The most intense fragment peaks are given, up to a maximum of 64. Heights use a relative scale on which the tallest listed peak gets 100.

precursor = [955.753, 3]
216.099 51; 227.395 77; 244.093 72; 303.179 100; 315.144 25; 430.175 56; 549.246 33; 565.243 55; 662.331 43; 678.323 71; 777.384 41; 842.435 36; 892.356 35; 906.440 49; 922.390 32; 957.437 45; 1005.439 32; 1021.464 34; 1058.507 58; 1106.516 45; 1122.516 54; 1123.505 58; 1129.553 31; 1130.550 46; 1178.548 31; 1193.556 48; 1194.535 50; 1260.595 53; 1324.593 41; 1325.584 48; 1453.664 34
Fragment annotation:
303.179 y3 +GAR
565.243 y5 +M(ox)D
678.323 y6 +I
777.384 y7 +V
906.440 y8 +E
1021.464 y9 +D
1122.516 y10 +T
1193.556 y11 +A
1324.593 y12 +M
244.093 b2 +NE
430.175 b3 +W
892.356 b7
842.435 y8-CH4SO
1129.553 y11-CH4SO
1260.595 y12-CH4SO
216.099 a2
315.144 int WQ
Shortlist:
1) NEWQGNYYLTGSGAMATDEVIM(ox)DGAR 90%
Elemental formula: C121H181N33O44S2 | Share of listed intensity explained: 57% | Protein match: 1,4-beta-N-acetylmuramidase, putative (lytC, A0A0H2ZNC0) | Residues: 224-249 | Measured neutral mass: 2864.237 Da

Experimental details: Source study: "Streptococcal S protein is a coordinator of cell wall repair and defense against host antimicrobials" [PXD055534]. Source organism: Streptococcus pneumoniae D39. Sample details: strain: D39; material: cell lysate; medium: C+Y medium; time: exponential phase (OD600 0.2); extract: GFP-Trap pull-down. The peptides result from digestion with trypsin. The mass spectrometer was Orbitrap Exploris 480.